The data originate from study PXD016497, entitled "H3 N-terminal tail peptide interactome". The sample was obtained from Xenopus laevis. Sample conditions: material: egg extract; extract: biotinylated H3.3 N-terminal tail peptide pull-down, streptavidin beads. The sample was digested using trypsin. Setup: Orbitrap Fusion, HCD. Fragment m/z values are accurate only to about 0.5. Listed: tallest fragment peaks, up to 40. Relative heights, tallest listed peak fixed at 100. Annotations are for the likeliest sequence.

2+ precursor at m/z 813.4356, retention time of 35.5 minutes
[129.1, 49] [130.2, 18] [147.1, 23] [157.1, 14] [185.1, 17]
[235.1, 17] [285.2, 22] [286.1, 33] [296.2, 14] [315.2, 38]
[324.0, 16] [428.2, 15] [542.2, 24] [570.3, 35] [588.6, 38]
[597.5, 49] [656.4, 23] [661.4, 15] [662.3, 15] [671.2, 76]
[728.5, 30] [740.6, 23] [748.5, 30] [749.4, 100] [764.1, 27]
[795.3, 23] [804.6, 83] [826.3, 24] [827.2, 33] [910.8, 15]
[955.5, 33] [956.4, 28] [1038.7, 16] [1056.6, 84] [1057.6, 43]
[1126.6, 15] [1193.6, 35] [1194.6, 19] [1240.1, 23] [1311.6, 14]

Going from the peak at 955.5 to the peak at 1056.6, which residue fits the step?
Measured gap 101.1 versus residue mass 101.0: a match to threonine (T).

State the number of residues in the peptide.
The peptide has 14 residues.

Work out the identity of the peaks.
129.1 (y1-18), 147.1 (y1), 286.1 (b3), 315.2 (y3), 428.2 (y4), 542.2 (a5), 570.3 (b5), 597.5 (y10(2+)), 656.4 (b11(2+)), 671.2 (b6 or y11(2+)), 728.5 (y12(2+)), 740.6 (b13(2+)), 764.1 (y13(2+)), 804.6 (precursor-18(2+)), 826.3 (y7), 955.5 (y8), 1056.6 (y9), 1057.6 (y9+i), 1193.6 (y10), 1194.6 (y10+i), 1311.6 (b11)

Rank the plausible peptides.
VADFHTELERLPAK
Conf.: 99%

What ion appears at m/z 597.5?
m/z 597.5 is due to y10(2+), that is, the last 10 residues (HTELERLPAK), charge 2+.

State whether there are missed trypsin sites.
The count is 1, after R10.

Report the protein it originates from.
26S proteasome non-ATPase regulatory subunit 8 (psmd8.S, A0A8J0TRB8), residues 165 to 178; number of other genes with the same peptide: 6.